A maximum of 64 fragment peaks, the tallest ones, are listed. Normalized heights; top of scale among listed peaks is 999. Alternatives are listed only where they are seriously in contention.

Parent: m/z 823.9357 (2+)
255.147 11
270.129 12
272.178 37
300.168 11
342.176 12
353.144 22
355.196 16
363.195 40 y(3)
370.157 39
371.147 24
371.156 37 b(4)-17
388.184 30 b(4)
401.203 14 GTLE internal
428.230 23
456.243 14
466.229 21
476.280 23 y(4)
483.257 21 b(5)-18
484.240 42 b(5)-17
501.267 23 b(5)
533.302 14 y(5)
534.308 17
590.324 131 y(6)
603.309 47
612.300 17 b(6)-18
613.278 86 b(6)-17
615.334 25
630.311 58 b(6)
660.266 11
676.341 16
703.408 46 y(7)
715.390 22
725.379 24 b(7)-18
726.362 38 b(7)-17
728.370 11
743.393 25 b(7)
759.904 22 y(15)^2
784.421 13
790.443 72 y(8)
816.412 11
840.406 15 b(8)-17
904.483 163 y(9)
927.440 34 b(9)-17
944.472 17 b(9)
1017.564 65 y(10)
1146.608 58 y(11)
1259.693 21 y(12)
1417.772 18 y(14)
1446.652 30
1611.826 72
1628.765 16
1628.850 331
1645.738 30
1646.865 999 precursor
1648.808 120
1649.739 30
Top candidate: QTGTLEINSLGGLSTR
ID confidence: very strong
Lower-ranked matches: none in contention
Mods: none
Chemical formula: C68H119N21O26
Theoretical neutral mass: 1645.8635 Da
Precursor error: -4.0 ppm
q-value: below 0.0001
Protein's organism: Akkermansia muciniphila

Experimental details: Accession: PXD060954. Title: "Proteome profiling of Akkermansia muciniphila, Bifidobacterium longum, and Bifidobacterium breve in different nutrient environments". The sample was sourced from Akkermansia muciniphila ATCC BAA-835. Sample details: strain: ATCC BAA-835; treatment: monoculture; medium: BHI base medium; material: cell pellet; time: 24 h. Proteins were subjected to digestion with trypsin. Measured on timsTOF Pro.